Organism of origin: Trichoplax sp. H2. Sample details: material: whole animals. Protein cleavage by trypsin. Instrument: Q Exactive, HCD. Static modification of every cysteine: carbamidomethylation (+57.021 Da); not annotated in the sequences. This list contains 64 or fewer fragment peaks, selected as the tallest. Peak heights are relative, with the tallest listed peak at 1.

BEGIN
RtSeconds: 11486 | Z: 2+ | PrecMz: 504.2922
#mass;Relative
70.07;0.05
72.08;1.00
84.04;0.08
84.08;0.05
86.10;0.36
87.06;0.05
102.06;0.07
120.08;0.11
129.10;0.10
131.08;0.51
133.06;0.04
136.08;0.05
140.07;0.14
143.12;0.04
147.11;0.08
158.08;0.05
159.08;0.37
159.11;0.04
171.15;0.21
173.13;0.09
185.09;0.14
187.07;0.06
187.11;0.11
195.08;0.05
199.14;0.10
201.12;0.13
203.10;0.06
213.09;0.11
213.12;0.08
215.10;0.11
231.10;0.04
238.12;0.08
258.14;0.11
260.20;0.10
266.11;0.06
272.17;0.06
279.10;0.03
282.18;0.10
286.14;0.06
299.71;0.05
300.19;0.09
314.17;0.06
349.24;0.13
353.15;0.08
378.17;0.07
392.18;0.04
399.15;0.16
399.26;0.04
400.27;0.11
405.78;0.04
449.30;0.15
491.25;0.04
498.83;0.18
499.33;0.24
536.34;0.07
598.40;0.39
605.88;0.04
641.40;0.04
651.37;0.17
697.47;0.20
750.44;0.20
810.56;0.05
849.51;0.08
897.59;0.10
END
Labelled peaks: 147.11 is y1 | 260.20 is y2 | 536.34 is y4 | 651.37 is y5 | 750.44 is y6 | 849.51 is y7 | 159.08 is b2 | 258.14 is b3 | 129.10 is y1-H2O | 131.08 is a2 | 314.17 is int. VVD | 378.17 is int. VDY | 392.18 is int. DYI | 491.25 is int. VDYI | 72.08 is V immonium | 84.08 is K-NH3 immonium | 86.10 is L/I immonium | 136.08 is Y immonium
Candidate: SAVVDYILK
Estimated confidence: 0.99
Calculated mass: 1006.5699 Da | Precursor mass error: -0.0 ppm | Bond coverage: 6 of 8 | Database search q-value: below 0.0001 | Precursor neutral mass: 1006.570 Da | Order not fixed by the main ion series: S1-A2, Y6-I7